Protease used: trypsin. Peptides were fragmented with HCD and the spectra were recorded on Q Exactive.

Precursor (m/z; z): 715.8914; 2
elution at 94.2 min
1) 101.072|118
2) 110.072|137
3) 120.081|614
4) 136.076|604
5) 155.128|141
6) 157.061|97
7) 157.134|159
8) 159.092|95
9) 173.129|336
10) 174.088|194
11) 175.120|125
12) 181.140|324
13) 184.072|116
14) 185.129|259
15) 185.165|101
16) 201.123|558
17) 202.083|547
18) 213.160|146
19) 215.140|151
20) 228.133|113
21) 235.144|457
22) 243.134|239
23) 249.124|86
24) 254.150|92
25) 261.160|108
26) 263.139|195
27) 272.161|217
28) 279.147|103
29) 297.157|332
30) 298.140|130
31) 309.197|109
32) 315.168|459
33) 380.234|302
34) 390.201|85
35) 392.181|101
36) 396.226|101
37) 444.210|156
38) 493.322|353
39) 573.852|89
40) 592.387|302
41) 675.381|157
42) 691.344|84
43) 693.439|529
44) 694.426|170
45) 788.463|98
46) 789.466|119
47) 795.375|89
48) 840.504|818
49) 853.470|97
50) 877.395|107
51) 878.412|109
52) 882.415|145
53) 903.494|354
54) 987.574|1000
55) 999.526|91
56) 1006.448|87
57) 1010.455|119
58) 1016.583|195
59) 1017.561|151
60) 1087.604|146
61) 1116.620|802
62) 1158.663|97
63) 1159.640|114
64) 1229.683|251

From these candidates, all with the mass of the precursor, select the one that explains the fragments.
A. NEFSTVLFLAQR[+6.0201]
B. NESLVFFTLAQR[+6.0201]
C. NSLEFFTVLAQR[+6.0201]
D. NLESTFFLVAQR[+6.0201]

C = NSLEFFTVLAQR[+6.0201]. Totals of matched b and y ions: 4 for A, 6 for B, 13 for C and 7 for D.

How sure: 0.99
Fragment annotation:
* 101.07 = immonium Q
* 120.08 = immonium F
* 157.13 = int(LA-CO)
* 173.13 = int(SL-CO)
* 174.09 = a2
* 181.14 = y1
* 184.07 = b2-H2O
* 185.13 = int(LA)
* 185.17 = int(VL-CO)
* 201.12 = int(SL)
* 202.08 = b2
* 213.16 = int(VL)
* 215.14 = int(LE-CO)
* 243.13 = int(LE)
* 249.12 = int(FT)
* 297.16 = b3-H2O
* 298.14 = b3-NH3
* 309.20 = y2
* 315.17 = b3
* 380.23 = y3
* 390.20 = int(LEF)
* 444.21 = b4
* 493.32 = y4
* 592.39 = y5
* 693.44 = y6
* 840.50 = y7
* 987.57 = y8
* 1116.62 = y9
* 1229.68 = y10